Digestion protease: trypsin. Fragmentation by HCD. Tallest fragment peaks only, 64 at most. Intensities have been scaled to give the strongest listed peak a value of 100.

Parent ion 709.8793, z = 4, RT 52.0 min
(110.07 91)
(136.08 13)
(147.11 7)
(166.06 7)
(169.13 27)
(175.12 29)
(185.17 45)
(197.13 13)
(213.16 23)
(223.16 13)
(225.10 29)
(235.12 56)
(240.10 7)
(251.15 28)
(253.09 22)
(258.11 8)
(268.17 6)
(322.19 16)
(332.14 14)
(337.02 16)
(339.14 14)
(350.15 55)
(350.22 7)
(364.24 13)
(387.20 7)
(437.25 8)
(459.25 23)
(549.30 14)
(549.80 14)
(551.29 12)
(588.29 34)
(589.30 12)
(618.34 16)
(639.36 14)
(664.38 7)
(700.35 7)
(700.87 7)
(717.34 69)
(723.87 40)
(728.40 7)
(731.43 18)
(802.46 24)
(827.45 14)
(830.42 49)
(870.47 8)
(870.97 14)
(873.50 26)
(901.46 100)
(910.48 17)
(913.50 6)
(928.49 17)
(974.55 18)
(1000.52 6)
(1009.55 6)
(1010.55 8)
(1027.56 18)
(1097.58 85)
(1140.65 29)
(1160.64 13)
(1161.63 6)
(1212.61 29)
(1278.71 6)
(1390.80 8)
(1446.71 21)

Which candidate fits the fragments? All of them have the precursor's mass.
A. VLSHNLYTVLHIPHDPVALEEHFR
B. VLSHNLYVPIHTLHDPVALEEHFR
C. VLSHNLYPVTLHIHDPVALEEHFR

Option A. b and y ion matches: 24 for A, 17 for B and 17 for C.

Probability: 99%
Labelled peaks:
y1 175.12
y2 322.19
y3 459.25
y4 588.29
y5 717.34
y6 830.42
y7 901.46
y8 1000.52
y9 1097.58
y9²⁺ 549.30
y10 1212.61
y12 1446.71
y12²⁺ 723.87
b2 213.16
b4 437.25
b5 551.29
b6 664.38
b7 827.45
b8 928.49
b9 1027.56
b10 1140.65
b11²⁺ 639.36
b12 1390.80
b15²⁺ 870.47
b8-H2O 910.48
b9-H2O 1009.55
b9-NH3 1010.55
a2 185.17
internal PV-CO 169.13
internal PV 197.13
internal LH-CO 223.16
internal SH 225.10
internal PH 235.12
internal LH 251.15
internal HD 253.09
internal PVA 268.17
internal SHN 339.14
internal PHD 350.15
internal VLH 350.22
internal LHI 364.24
Imm-H 110.07
Imm-Y 136.08
y9²⁺+i 549.80
b15²⁺+i 870.97